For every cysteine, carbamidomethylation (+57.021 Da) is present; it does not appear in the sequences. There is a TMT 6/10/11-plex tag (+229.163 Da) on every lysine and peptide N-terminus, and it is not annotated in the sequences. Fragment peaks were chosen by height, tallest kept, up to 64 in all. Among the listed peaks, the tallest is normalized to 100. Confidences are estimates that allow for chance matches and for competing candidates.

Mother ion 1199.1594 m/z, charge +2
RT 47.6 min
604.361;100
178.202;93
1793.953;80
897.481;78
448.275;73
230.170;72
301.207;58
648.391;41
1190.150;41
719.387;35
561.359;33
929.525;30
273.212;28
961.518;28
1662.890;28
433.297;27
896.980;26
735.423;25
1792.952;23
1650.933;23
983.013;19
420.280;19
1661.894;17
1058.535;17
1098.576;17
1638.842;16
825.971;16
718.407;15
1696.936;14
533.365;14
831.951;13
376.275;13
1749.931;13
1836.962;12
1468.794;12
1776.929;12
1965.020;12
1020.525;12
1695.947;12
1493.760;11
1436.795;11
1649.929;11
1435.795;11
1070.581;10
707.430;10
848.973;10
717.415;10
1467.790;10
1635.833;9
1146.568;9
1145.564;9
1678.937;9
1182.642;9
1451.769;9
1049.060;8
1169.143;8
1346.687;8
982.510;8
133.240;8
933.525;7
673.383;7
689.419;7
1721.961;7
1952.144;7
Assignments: intact tag at 230.170, a1 at 273.212, b1 at 301.207, y1 at 376.275, a2 at 420.280, y2 at 433.297, b2 at 448.275, a3 at 533.365, b3 at 561.359, y4 at 604.361, b4 at 648.391, a5 at 707.430, b5-H2O at 717.415, y11^2 at 718.407, y5 at 719.387, b5 at 735.423, b14^2 at 896.980, b14^2 isotope at 897.481, y7 at 929.525, a7 at 933.525, b7 at 961.518, b16^2 at 982.510, b16^2 isotope at 983.013, a8 at 1070.581, b8 at 1098.576, y9-NH3 at 1182.642, prec-NH3^2 at 1190.150, y11 at 1435.795, y11 isotope at 1436.795, b11 at 1467.790, b11 isotope at 1468.794, y13 at 1661.894, y13 isotope at 1662.890, b14 at 1792.952, b14 isotope at 1793.953
Possible sequences: {"AFLSSPEHVNRPIN[Deamidated]GNGK selected as M+1": "90%"}
Molecular formula: C100[13C]8H172N28[15N]2O31; Matched intensity: 72%; Bond coverage: 12 of 17; Residues whose order the peaks leave open: P6-E7, V9-R11, P12-I13, G15-N16

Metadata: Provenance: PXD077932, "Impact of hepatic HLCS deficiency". Source organism: Mus musculus. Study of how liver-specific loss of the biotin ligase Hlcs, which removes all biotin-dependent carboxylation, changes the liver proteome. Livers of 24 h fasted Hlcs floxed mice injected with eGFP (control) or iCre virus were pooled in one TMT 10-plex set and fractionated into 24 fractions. The sample: run type: fraction series; material: liver; genotype: Hlcs floxed; time: 24 h fasted; tmt mix: eGFP-injected control and iCre-injected Hlcs liver knockout; fraction: 8. The digest was prepared with trypsin. These are HCD spectra acquired on Orbitrap Fusion Lumos.